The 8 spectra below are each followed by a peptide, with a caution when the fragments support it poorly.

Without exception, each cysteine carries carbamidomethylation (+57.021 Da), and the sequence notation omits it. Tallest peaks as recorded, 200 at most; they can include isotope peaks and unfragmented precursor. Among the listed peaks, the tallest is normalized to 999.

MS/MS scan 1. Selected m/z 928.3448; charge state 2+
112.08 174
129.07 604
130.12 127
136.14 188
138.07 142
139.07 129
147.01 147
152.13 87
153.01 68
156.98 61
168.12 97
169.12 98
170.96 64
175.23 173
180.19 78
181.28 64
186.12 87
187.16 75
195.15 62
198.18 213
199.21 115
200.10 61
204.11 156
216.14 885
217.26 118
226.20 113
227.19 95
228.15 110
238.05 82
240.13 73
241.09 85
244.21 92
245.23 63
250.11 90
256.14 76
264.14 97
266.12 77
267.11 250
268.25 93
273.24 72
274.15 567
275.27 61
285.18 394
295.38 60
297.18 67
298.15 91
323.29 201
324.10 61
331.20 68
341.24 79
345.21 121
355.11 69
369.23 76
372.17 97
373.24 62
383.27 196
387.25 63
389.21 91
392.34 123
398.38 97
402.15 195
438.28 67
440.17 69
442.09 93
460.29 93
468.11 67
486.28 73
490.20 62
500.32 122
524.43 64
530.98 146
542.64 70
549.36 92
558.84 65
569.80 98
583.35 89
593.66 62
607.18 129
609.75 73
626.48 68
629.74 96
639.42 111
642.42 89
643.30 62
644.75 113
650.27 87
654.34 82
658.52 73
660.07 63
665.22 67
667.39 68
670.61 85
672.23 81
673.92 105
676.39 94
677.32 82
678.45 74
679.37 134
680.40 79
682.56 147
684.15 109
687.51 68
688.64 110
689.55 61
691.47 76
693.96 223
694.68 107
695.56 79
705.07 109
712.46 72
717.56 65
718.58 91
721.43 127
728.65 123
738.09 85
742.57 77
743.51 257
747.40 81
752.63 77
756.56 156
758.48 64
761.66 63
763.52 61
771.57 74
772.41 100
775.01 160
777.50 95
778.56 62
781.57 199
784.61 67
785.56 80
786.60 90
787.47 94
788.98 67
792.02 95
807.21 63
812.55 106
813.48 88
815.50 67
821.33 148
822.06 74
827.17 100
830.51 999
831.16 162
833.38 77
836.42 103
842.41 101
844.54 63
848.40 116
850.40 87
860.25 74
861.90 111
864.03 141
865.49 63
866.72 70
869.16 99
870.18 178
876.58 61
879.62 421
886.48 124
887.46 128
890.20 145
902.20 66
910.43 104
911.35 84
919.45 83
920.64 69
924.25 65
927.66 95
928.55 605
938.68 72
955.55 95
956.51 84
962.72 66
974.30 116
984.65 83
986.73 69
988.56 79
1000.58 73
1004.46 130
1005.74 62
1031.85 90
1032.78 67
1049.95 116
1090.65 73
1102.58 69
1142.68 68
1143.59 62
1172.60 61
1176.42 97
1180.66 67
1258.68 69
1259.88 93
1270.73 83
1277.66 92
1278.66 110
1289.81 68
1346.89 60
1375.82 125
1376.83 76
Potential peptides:
1. SKS(ph)PPKS(ph)PEEEGAVSS(ph) (prob. 0.55)
2. SKS(ph)PPKS(ph)PEEEGAVS(ph)S (prob. 0.40)
Source protein: Serine/arginine-rich splicing factor 2 (SRSF2, Q01130) | Organism: Homo sapiens | Measured neutral mass: 1854.675 Da
Fragment annotation (first sequence):
y1 +S(ph): 186.12
y2 +S: 273.24
y3 +V: 372.17
y5 +GA: 500.32
y8 +EEE: 887.46
b2 +SK: 216.14
b3 +S(ph): 383.27
y3-H3PO4: 274.15
y4-H3PO4: 345.21
y5-H3PO4: 402.15
y9-H3PO4: 886.48
y12-H3PO4: 1278.66
b2-H2O: 198.18
b3-H3PO4: 285.18
b9-H3PO4: 1000.58
b11-H3PO4: 1258.68
parent-H3PO4^2: 879.62
parent-H2O^2: 919.45

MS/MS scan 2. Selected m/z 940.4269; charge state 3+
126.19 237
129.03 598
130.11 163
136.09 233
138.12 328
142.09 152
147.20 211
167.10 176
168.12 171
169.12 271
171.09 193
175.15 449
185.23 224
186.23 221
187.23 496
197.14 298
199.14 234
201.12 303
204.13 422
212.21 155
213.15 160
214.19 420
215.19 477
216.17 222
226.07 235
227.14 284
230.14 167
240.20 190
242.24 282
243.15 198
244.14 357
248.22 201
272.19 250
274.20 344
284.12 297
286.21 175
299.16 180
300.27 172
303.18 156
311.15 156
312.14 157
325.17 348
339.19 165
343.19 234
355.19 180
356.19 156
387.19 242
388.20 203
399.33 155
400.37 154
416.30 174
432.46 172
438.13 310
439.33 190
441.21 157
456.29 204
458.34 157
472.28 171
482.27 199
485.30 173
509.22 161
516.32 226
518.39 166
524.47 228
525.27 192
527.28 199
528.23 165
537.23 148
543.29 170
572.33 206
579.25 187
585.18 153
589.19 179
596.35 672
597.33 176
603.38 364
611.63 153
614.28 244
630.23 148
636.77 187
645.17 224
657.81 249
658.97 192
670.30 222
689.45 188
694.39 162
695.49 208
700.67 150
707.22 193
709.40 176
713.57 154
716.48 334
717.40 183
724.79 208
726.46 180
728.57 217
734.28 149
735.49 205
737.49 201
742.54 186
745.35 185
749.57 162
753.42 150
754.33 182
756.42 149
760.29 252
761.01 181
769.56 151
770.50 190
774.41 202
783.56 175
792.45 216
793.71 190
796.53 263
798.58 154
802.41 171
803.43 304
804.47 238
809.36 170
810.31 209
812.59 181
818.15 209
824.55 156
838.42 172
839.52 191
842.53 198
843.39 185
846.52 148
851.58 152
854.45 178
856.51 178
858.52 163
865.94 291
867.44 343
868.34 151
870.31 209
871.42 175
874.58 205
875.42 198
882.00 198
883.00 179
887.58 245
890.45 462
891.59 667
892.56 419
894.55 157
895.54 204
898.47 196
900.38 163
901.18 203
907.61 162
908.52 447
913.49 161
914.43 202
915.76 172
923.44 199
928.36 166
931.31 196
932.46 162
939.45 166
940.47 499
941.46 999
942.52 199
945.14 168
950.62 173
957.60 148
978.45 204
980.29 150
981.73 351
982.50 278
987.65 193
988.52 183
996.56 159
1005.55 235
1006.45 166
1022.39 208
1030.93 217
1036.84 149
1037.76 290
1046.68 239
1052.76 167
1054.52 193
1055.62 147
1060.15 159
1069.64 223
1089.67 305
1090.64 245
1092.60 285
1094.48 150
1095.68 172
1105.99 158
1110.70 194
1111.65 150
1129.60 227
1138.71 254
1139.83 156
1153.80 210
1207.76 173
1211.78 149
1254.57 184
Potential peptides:
1. LTSNQSQGSALDKS(ph)DDSDSSLSEVLR (prob. 0.85)
2. LTSNQSQGSALDKSDDS(ph)DSSLSEVLR (prob. 0.10)
Precursor mass error: +2.9 ppm | Backbone bonds with an ion: 17 of 25 | Source protein: Kinesin-like protein KIF21B (KIF21B, O75037) | Organism: Homo sapiens | Measured neutral mass: 2818.259 Da
Fragment annotation (first sequence):
y1 +R: 175.15
y3 +VL: 387.19
y4 +E: 516.32
y5 +S: 603.38
y6 +L: 716.48
y7 +S: 803.43
y8 +S: 890.45
y9 +D: 1005.55
y10 +S: 1092.60
y13^2 +S(ph)DD: 745.35
y14^2 +K: 809.36
y16^2 +LD: 923.44
y19^2 +GSA: 1030.93
y21^2 +SQ: 1138.71
b2 +LT: 215.19
b4 +SN: 416.30
b14^2: 749.57
b5-NH3: 527.28
b21-H3PO4^2: 1060.15
a2: 187.23
a3: 274.20
y6 13C: 717.40
y9 13C: 1006.45

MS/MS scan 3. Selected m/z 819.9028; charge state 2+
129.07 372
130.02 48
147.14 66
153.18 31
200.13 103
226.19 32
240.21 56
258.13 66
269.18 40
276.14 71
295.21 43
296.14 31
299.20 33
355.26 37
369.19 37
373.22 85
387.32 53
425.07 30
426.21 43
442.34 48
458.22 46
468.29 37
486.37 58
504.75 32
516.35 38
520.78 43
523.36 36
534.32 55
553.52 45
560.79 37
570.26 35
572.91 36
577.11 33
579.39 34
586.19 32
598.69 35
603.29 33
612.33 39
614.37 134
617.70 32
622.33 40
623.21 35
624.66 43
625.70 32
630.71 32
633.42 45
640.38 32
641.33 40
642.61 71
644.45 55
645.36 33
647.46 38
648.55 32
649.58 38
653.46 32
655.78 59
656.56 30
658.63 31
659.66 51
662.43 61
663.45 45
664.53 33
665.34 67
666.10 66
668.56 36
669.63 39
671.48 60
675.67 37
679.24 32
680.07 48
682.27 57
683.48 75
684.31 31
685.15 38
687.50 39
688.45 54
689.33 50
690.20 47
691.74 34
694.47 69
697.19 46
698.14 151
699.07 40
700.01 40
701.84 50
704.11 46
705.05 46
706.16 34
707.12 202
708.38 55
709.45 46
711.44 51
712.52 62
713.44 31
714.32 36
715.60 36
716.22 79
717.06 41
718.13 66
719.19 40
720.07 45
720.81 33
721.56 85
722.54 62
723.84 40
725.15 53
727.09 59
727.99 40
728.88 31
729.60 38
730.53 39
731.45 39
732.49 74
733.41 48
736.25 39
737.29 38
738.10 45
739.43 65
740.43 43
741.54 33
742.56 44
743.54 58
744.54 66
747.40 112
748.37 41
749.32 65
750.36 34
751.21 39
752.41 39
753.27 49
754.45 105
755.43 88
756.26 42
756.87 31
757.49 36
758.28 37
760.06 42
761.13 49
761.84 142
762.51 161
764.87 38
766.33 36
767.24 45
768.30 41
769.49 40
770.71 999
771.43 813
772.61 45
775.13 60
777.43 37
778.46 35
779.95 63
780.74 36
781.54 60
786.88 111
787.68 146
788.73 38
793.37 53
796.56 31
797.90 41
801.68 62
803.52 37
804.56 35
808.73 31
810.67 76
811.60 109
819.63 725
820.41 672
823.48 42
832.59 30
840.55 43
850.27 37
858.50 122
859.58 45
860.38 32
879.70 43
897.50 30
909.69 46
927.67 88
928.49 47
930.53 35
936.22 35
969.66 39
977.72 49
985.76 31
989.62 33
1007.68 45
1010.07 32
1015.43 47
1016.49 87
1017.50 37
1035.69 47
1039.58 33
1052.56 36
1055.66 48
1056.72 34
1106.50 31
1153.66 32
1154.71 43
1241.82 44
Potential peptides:
1. MS(ph)RSFYVDSLIIK (prob. 0.35)
2. KEEMSS(ph)MIHILLK (prob. 0.15)
3. KEEMS(ph)SMIHILLK (prob. 0.15)
4. other (prob. 0.35)
Measured neutral mass: 1637.791 Da
Fragment annotation (first sequence):
y1 +K: 147.14
y3 +II: 373.22
y4 +L: 486.37
y6 +DS: 688.45
y7 +V: 787.68
y1-H2O: 129.07
b12-H3PO4^2: 698.14
b6-H3PO4 or y12^2: 754.45
parent-H3PO4^2: 770.71
y7 13C: 788.73

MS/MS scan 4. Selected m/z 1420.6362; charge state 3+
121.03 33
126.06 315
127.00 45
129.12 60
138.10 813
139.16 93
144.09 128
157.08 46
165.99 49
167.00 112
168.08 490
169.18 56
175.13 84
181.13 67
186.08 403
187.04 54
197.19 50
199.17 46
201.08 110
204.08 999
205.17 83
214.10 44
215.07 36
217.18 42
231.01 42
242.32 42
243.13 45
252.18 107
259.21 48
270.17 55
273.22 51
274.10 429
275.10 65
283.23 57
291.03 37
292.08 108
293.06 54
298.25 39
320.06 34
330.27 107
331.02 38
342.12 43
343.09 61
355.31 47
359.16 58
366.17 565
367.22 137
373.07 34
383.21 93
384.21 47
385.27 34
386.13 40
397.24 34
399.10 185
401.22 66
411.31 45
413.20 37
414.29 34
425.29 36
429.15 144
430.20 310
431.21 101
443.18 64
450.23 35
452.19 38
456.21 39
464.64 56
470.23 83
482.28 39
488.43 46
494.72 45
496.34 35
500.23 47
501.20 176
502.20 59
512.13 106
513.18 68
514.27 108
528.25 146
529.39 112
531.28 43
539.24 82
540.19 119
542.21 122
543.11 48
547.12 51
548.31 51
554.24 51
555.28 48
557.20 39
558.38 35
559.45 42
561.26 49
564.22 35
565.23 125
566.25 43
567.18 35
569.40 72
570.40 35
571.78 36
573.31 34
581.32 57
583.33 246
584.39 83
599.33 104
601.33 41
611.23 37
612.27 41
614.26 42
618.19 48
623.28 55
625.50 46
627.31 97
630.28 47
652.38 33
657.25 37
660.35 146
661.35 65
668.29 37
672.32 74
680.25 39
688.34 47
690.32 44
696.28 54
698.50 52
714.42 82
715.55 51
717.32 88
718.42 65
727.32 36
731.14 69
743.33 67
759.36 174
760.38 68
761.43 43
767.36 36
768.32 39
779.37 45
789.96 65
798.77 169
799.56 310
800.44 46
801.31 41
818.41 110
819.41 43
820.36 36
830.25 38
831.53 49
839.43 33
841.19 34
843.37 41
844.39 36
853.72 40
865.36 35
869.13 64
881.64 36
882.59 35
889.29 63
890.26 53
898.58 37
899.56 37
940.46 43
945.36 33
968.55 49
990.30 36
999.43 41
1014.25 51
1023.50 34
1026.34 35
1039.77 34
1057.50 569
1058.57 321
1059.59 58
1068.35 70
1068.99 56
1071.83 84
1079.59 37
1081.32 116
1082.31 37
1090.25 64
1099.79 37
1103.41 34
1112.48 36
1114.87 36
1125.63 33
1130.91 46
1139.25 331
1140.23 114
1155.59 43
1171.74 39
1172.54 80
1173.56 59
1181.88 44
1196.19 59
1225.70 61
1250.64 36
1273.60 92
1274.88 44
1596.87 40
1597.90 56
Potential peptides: no reliable match
Measured neutral mass: 4258.887 Da

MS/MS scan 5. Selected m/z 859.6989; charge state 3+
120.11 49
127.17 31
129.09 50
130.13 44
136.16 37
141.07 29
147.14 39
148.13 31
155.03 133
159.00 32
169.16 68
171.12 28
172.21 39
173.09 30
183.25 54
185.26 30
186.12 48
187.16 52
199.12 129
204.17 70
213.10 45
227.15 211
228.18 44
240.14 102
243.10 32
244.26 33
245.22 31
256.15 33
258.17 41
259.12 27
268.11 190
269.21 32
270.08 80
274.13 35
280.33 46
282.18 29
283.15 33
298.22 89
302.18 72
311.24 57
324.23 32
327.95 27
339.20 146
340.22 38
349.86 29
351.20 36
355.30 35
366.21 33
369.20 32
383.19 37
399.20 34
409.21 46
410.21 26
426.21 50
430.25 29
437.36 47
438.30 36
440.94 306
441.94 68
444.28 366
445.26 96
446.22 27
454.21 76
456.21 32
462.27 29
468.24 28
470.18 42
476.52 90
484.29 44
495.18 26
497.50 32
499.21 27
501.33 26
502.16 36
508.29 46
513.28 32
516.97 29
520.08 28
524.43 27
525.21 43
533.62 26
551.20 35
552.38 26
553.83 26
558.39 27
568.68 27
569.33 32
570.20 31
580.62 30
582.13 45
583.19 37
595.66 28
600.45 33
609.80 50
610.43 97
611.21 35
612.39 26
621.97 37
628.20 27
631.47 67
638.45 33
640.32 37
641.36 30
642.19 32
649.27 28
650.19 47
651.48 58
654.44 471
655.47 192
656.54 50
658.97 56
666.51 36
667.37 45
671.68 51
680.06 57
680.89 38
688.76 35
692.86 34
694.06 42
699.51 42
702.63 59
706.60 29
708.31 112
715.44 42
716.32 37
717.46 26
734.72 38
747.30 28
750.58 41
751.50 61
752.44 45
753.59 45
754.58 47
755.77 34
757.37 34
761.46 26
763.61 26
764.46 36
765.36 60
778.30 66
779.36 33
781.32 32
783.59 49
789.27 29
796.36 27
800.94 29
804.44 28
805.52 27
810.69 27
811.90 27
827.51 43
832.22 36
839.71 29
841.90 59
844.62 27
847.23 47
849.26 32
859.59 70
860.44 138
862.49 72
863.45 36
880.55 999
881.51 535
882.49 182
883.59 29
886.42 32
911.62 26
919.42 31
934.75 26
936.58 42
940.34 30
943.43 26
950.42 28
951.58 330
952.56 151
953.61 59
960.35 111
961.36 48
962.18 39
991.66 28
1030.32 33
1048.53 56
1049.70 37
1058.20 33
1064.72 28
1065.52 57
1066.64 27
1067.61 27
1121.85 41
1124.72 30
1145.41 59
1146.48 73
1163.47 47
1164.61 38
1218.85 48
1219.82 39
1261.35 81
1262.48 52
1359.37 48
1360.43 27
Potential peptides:
1. KGS(ph)S(ph)EES(ph)LGEDPGLAPEPLPTVK (prob. 0.99)
Precursor mass error: +0.4 ppm | Backbone bonds with an ion: 10 of 22 | Source protein: Ankyrin-2 (ANK2, Q01484) | Organism: Homo sapiens | Measured neutral mass: 2576.075 Da
Fragment annotation:
y1 +K: 147.14
y4 +PTV: 444.28
y6 +PL: 654.44
y8 +PE: 880.55
y8^2: 440.94
y9 +A: 951.58
y9^2: 476.52
b2 +KG: 186.12
b4 +S(ph)S(ph): 520.08
b5 +E: 649.27
b6 +E: 778.30
b11: 1359.37
b8-H3PO4: 960.35
b11-H3PO4: 1261.35
b13-H3PO4^2: 708.31
y4 13C: 445.26
y6 13C: 655.47
b6 13C: 779.36
y8 13C: 881.51
y9 13C: 952.56
b8-H3PO4 13C: 961.36
b11-H3PO4 13C: 1262.48
b11 13C: 1360.43

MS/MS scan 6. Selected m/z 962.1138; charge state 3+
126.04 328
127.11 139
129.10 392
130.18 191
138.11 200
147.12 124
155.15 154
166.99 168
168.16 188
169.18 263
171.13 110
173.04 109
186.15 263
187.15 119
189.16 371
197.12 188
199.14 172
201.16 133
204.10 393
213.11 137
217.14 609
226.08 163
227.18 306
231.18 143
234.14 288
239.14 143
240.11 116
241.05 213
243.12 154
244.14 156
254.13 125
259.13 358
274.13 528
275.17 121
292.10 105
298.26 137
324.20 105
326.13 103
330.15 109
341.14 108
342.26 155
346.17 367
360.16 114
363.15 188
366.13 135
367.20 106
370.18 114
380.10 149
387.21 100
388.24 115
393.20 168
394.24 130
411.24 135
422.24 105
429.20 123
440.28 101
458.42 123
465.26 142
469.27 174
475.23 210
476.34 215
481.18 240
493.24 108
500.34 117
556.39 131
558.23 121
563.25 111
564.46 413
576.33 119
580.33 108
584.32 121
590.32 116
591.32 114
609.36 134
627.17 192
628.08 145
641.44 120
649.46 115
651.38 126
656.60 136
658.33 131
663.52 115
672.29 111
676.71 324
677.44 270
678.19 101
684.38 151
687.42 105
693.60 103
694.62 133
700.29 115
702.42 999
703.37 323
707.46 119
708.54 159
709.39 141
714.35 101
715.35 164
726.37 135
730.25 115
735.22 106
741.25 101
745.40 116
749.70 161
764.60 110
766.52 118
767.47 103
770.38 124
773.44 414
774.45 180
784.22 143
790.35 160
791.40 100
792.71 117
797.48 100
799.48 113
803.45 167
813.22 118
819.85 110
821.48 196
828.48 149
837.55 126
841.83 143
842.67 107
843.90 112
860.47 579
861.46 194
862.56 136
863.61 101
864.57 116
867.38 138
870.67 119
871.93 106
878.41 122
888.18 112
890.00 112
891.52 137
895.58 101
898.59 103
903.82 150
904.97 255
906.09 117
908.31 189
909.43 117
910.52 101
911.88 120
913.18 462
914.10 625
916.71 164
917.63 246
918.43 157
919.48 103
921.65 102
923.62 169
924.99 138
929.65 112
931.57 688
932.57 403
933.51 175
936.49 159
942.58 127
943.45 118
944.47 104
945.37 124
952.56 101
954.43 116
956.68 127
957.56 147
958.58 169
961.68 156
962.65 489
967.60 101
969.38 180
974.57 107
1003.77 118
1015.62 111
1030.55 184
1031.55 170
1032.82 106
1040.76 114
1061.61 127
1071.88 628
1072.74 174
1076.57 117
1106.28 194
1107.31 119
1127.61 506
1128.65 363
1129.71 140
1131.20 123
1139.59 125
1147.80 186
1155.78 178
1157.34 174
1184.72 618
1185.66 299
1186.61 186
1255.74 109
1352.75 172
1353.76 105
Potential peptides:
1. SEEETS(ph)PLVTHQNPAGPVASAPELESK (prob. 0.85)
2. SEEET(ph)SPLVTHQNPAGPVASAPELESK (prob. 0.05)
3. SEEETSPLVT(ph)HQNPAGPVASAPELESK (prob. 0.05)
Precursor mass error: +0.7 ppm | Backbone bonds with an ion: 18 of 26 | Source protein: Neutral amino acid transporter A (SLC1A4, P43007) | Organism: Homo sapiens | Measured neutral mass: 2883.320 Da
Fragment annotation (first sequence):
y1 +K: 147.12
y2 +S: 234.14
y3 +E: 363.15
y4 +L: 476.34
y6 +PE: 702.42
y7 +A: 773.44
y8 +S: 860.47
y9 +A: 931.57
y10 +V: 1030.55
y11 +P: 1127.61
y11^2: 564.46
y12 +G: 1184.72
y13 +A: 1255.74
y14 +P: 1352.75
y21^2: 1071.88
b2 +SE: 217.14
b3 +E: 346.17
b4 +E: 475.23
b5 +T: 576.33
y1-H2O: 129.10
b2-H2O: 199.14
b5-H2O: 558.23
a2: 189.16
y6 13C: 703.37
y7 13C: 774.45
y8 13C: 861.46
y9 13C: 932.57
y11 13C: 1128.65
y12 13C: 1185.66
y14 13C: 1353.76

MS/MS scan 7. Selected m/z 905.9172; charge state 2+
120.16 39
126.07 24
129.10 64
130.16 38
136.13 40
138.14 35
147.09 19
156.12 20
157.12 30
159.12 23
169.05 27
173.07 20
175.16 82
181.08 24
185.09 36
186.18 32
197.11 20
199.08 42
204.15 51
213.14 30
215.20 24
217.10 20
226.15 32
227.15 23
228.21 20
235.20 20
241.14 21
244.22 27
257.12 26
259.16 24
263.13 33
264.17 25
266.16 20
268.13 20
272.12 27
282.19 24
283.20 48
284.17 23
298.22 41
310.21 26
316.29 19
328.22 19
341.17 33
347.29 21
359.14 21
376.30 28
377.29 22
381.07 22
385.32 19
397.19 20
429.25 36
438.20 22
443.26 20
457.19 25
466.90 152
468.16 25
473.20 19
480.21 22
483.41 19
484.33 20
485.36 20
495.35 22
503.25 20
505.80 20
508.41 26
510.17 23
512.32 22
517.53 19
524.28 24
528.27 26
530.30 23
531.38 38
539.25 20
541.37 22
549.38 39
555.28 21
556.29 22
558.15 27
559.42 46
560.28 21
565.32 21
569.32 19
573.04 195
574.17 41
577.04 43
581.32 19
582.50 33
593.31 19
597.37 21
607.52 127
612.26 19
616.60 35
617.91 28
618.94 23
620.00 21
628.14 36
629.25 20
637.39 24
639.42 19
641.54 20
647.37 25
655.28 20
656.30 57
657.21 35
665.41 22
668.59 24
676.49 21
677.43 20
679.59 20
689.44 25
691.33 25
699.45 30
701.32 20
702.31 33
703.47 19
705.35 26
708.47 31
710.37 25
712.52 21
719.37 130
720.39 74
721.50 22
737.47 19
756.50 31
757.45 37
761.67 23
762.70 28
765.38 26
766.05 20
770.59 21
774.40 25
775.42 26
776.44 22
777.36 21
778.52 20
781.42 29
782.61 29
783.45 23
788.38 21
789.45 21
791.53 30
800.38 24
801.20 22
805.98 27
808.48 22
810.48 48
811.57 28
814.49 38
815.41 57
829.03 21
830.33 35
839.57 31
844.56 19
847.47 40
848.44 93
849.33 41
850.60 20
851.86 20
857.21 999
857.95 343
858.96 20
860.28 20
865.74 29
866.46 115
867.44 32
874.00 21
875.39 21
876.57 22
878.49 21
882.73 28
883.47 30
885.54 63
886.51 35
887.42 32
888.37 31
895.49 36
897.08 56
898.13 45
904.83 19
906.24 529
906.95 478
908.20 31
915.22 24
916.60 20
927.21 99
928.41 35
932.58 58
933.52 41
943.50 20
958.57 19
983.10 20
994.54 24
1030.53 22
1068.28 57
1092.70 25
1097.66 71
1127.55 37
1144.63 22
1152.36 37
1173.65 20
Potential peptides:
1. LALSDS(ph)PDGRPGGFWR (prob. 0.98)
Precursor mass error: -0.1 ppm | Backbone bonds with an ion: 7 of 15 | Source protein: Voltage-gated potassium channel KCNC1 (KCNC1, P48547) | Organism: Homo sapiens | Measured neutral mass: 1809.820 Da
Fragment annotation:
y1 +R: 175.16
y4 +GFW: 565.32
y6 +PG: 719.37
y8^2 +GR: 466.90
y10 +PD: 1144.63
y10^2: 573.04
b2 +LA: 185.09
b3 +L: 298.22
y11-H3PO4^2: 607.52
b6-H3PO4: 569.32
b8-H3PO4: 781.42
b10-H3PO4: 994.54
parent-H3PO4^2: 857.21
F immonium: 120.16
W immonium: 159.12
y6 13C: 720.39

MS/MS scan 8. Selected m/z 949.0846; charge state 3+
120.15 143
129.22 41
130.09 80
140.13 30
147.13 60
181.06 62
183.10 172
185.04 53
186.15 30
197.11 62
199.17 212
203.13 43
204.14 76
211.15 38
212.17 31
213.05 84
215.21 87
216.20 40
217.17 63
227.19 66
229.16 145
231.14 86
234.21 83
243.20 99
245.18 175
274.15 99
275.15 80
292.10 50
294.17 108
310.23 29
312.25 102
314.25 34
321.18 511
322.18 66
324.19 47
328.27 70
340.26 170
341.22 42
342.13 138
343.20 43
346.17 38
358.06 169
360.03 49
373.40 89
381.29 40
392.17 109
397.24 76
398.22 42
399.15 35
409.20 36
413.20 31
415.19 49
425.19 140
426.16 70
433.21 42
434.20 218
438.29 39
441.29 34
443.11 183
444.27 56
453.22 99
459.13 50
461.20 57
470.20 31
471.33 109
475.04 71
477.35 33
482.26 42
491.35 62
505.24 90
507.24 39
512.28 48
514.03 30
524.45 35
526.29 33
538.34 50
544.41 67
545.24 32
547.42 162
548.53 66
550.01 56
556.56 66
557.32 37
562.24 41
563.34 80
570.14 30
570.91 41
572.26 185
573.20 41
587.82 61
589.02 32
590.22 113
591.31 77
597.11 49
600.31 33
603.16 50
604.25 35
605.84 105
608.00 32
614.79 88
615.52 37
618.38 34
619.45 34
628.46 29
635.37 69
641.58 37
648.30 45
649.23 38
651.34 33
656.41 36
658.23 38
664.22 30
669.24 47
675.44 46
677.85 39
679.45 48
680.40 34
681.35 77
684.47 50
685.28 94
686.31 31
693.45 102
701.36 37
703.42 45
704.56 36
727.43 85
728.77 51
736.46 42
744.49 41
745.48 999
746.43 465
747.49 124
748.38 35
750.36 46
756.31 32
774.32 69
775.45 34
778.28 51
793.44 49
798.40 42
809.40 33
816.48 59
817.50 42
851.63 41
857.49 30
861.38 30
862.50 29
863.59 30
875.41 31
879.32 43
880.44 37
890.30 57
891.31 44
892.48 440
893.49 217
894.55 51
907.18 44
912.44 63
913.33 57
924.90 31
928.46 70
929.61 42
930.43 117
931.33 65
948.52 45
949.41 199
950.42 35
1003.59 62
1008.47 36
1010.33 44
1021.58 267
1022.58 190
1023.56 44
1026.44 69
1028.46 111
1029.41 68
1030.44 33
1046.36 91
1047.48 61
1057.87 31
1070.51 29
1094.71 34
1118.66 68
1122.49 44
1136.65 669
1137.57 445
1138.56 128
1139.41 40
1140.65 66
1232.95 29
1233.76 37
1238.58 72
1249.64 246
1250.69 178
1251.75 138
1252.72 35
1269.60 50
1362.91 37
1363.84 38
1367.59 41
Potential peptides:
1. ETETFSDS(ph)S(ph)PIEIIDEFPTLISSK (prob. 0.40)
2. ETETFS(ph)DSS(ph)PIEIIDEFPTLISSK (prob. 0.40)
3. ETETFS(ph)DS(ph)SPIEIIDEFPTLISSK (prob. 0.15)
Source protein: Reticulon-4 (RTN4, Q9NQC3) | Organism: Homo sapiens | Measured neutral mass: 2844.232 Da
Fragment annotation (first sequence):
y1 +K: 147.13
y2 +S: 234.21
y3 +S: 321.18
y4 +I: 434.20
y5 +L: 547.42
y5^2: 274.15
y7 +PT: 745.48
y7^2: 373.40
y8 +F: 892.48
y9 +E: 1021.58
y10 +D: 1136.65
y11 +I: 1249.64
b2 +ET: 231.14
b4 +ET: 461.20
y1-NH3: 130.09
y7-H2O: 727.43
b2-H2O: 213.05
b3-H2O: 342.13
b4-H2O: 443.11
b5-H2O: 590.22
b8-H3PO4: 879.32
b9-H3PO4: 1046.36
b12-H3PO4^2: 693.45
a2: 203.13
F immonium: 120.15
b4-H2O 13C: 444.27
y5 13C: 548.53
y8 13C: 893.49
y9 13C: 1022.58
b9-H3PO4 13C: 1047.48
y10 13C: 1137.57
y11 13C: 1250.69

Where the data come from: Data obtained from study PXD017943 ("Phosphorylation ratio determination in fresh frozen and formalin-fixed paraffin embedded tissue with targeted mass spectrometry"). Sample source (organism): Homo sapiens. Spectra from Orbitrap Fusion Lumos. Fragment masses are of low resolution, good to about 0.5 m/z.